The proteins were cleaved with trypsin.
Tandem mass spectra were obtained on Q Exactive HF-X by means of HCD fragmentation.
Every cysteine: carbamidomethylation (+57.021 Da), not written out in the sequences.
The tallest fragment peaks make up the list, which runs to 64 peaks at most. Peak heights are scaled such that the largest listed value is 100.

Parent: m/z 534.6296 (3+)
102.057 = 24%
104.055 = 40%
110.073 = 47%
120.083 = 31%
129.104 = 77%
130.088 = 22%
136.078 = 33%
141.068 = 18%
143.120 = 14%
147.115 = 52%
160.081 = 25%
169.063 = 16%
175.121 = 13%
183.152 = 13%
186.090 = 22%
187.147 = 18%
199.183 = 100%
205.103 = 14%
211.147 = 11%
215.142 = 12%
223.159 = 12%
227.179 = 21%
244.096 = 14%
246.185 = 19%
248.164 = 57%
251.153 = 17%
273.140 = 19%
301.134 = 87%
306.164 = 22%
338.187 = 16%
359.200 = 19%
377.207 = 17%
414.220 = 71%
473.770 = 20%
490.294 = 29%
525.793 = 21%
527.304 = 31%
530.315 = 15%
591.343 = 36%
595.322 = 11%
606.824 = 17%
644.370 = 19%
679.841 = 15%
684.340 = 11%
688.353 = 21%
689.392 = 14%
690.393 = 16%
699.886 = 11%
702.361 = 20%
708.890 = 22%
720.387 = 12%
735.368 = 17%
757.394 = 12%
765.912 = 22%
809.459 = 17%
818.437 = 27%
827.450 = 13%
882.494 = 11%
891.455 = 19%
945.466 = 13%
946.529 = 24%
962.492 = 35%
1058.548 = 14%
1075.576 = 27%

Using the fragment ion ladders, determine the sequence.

The precursor, m/z 534.6296 with charge state 3+, has neutral mass 1600.867 Da.

We read the y series from the C-terminus, starting from water plus a proton (19.018):
y1 147.115: +128.097 = K
y2 248.164: +101.049 = T
y3 377.207: +129.043 = E
y4 490.294: +113.087 = L/I
y5 591.343: +101.049 = T
y6 720.387: +129.044 = E
y8 891.455: +171.068 = a gap, perhaps G + N
y9 962.492: +71.037 = A
y10 1075.576: +113.084 = L/I
From the final y ion to the whole peptide (MH+): 526.30 = an open gap

Reading the b ions from the N-terminus, with a proton (1.007) as the start:
b2 227.179: +226.172 = a mass that would fit L/I + L/I
b4 527.304: +300.125 = a gap, perhaps H + Y, or N + W
b ion 882.494: +355.190 = an open gap

Reading, N- to C-terminus: <226.172><300.125>LA<171.068>ETLETK (unresolved stretches are given as masses). I and L are not distinguished.

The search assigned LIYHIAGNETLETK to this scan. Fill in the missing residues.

LI weighs 226.168, for the gap of 226.172.
YH weighs 300.122, for the gap of 300.125.
GN weighs 171.064, for the gap of 171.068.
Total: 1600.846 Da calculated, 1600.867 Da from the precursor.

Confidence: high, 99%
Fragment matches:
imm E: 102.057
imm H: 110.073
y1-H2O: 129.104
y1-NH3: 130.088
imm Y: 136.078
y1: 147.115
internal TL-CO: 187.147
a2: 199.183
internal TL: 215.142
internal HI-CO: 223.159
b2: 227.179
internal NE: 244.096
y2: 248.164
internal HI: 251.153
internal YH-CO: 273.140
internal YH: 301.134
y3-H2O: 359.200
y3: 377.207
internal IYH: 414.220
y4: 490.294
b4: 527.304
y5: 591.343
y11++: 606.824
y12-NH3++: 679.841
y12++: 688.353
y6: 720.387
b8: 882.494
y8: 891.455
y9-NH3: 945.466
y9: 962.492
y10-NH3: 1058.548
y10: 1075.576